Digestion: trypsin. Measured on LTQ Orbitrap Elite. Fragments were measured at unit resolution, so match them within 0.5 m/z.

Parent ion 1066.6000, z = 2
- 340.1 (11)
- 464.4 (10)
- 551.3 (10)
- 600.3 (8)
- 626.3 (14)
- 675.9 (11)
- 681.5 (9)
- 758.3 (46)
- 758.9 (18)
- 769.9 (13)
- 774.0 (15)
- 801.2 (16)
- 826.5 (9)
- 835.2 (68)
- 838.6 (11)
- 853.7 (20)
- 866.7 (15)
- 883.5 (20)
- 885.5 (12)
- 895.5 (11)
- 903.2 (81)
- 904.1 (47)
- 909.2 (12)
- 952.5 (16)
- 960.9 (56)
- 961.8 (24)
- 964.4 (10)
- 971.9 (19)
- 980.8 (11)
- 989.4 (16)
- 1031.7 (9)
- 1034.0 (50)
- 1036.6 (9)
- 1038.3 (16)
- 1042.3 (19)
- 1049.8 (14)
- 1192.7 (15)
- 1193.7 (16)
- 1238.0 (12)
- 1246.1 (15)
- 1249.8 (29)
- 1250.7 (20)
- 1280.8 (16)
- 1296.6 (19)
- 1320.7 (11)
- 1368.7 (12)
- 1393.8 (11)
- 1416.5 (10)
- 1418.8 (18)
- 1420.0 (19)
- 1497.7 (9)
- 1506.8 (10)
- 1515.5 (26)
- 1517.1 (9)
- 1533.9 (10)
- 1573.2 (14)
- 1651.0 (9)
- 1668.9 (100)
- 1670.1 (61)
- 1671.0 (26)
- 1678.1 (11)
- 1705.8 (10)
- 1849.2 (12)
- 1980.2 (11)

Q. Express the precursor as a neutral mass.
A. Take the m/z, subtract 1.00728, multiply what remains by 2, and you get 2131.185 Da.

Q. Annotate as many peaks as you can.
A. 464.4 [b4], 600.3 [b6-H2O], 626.3 [y6], 758.3 [y15(2+)], 835.2 [y17(2+)], 853.7 [y8], 866.7 [b9-NH3], 883.5 [b9], 903.2 [y18(2+)], 960.9 [y19(2+)], 1192.7 [y11], 1249.8 [y12], 1250.7 [y12 13C], 1320.7 [y13], 1506.8 [b15], 1651.0 [y17-H2O], 1668.9 [y17], 1849.2 [b19]

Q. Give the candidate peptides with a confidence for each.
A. VLDK[+8.0142]PGPPAGPLEINGLTAEK[+8.0142] - 99%

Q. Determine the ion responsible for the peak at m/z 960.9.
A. Peak m/z 960.9 -> y19(2+): the last 19 residues (DKPGPPAGPLEINGLTAEK), charge 2+.

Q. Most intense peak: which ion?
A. The peak at m/z 1668.9 is assigned to y17, which represents the last 17 residues (PGPPAGPLEINGLTAEK), charge 1+.